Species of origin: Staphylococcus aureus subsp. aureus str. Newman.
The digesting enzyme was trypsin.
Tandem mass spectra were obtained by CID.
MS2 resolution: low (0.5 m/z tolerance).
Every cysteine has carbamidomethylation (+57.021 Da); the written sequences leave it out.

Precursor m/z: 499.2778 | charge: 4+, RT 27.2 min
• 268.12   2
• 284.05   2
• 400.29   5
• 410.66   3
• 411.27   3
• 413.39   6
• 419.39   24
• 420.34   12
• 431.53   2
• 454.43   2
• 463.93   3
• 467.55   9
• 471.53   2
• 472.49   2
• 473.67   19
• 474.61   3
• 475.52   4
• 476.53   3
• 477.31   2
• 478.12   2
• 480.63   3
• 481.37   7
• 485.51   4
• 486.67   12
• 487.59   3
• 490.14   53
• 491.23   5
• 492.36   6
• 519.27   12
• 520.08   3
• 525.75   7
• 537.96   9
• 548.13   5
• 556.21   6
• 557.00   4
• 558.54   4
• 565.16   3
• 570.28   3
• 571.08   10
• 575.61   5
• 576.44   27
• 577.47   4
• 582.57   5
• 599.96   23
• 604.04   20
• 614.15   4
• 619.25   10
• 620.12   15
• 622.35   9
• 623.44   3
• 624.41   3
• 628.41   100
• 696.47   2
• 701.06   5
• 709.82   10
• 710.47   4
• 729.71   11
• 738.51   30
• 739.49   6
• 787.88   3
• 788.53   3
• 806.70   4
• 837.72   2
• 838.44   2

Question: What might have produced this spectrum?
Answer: K(+8.01)IAVVGYGSQGHAHAQNLK(+8.01) (confidence 99%)

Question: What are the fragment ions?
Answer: 419.39 y12^3+; 473.67 y13^3+; 519.27 b5; 520.08 b5 isotope; 576.44 b6; 577.47 b6 isotope; 599.96 y11^2+; 628.41 y12^2+; 709.82 y13^2+; 738.51 y14^2+

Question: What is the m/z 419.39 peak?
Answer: At m/z 419.39: y12^3+, corresponding to the last 12 residues (GSQGHAHAQNLK), charge 3+.

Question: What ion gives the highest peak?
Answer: That peak, m/z 628.41, is y12^2+: the last 12 residues (GSQGHAHAQNLK), charge 2+.

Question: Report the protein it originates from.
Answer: Ketol-acid reductoisomerase (NADP(+)) (ilvC, A6QIQ2), residues 19 to 37.